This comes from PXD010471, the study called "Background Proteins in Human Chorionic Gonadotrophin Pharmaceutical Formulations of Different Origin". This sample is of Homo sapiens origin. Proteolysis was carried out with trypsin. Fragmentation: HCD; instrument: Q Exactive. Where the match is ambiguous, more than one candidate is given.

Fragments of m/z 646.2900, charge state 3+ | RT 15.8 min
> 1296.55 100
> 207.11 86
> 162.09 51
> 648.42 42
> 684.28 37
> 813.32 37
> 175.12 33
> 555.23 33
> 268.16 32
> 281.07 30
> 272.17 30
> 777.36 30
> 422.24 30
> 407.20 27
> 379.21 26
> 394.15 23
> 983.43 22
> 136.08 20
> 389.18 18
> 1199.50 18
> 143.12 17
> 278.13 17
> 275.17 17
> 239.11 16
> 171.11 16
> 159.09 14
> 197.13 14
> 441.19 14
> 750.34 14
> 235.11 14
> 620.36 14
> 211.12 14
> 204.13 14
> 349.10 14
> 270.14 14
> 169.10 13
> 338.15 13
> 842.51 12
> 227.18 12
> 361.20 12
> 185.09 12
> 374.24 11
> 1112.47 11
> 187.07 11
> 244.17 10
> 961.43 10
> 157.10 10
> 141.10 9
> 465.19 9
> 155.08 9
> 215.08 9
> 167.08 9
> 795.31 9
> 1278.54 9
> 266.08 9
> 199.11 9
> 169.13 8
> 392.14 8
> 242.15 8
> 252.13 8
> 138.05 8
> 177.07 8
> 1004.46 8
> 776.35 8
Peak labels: y1 +R (175.12); y2 +C (278.13); y3 +Y (441.19); y4 +N (555.23); y5 +E (684.28); y6 +E (813.32); y8 +GL (983.43); y9 +E (1112.47); y10 +S (1199.50); y11 +P (1296.55); b2 +FS (235.11); y6-18 (795.31); y11-18 (1278.54); a2 (207.11); int. PAT-18 (252.13); int. PAT (270.14); int. PATH (407.20); immonium Y (136.08)
Interpretation: FSPATHPSEGLEENYCR
Probability correct: 99%
Modifications: none; Explained intensity: 41%; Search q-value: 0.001; From protein: Plasminogen (PLG, P00747); Neutral mass: 1935.848 Da